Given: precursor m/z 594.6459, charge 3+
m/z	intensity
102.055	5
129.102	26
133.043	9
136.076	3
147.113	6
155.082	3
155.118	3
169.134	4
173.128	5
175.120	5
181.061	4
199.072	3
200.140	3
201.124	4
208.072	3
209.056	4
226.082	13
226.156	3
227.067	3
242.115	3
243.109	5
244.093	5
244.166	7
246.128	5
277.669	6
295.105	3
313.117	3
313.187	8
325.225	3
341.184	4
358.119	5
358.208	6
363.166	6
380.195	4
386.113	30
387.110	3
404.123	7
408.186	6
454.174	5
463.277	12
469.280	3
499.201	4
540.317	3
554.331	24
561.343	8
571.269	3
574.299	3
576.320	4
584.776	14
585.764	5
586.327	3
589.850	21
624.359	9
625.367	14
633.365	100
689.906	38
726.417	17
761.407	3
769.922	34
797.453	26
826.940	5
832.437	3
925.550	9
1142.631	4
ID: ENC(+57.02)ISGPVKATAPVGGPK
Confidence: 99%
Mods: carbamidomethylation on C3
Monoisotopic mass: 1780.9142 Da
Observed mass: 1780.916 Da
Stretches of unproven order: P7-V8, P13-V14
Peak labels: 102.06 -> a1 | 129.10 -> y1-H2O | 133.04 -> imm(C(cam)) | 147.11 -> y1 | 155.08 -> int. GP | 173.13 -> int. IS-CO | 200.14 -> int. KA | 201.12 -> int. IS | 226.08 -> b2-H2O | 226.16 -> y2-H2O | 227.07 -> b2-NH3 | 242.12 -> int. SGP | 244.09 -> b2 | 244.17 -> y2 | 277.67 -> y6²⁺ | 313.19 -> y7²⁺ | 325.23 -> int. PVK | 341.18 -> y4-NH3 | 358.21 -> y4 | 386.11 -> b3-H2O | 404.12 -> b3 | 463.28 -> y10²⁺ | 499.20 -> b4-H2O | 554.33 -> y6 | 561.34 -> y12²⁺ | 589.85 -> y13²⁺ | 624.36 -> y14-H2O²⁺ | 625.37 -> y7 | 633.37 -> y14²⁺ | 689.91 -> y15²⁺ | 726.42 -> y8 | 761.41 -> y16-NH3²⁺ | 769.92 -> y16²⁺ | 797.45 -> y9 | 826.94 -> y17²⁺ | 925.55 -> y10

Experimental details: Taxonomy: Homo sapiens. Recorded for this sample: material: cultured breast cancer cells. Peptides were generated by digestion with trypsin. Fragmented using HCD.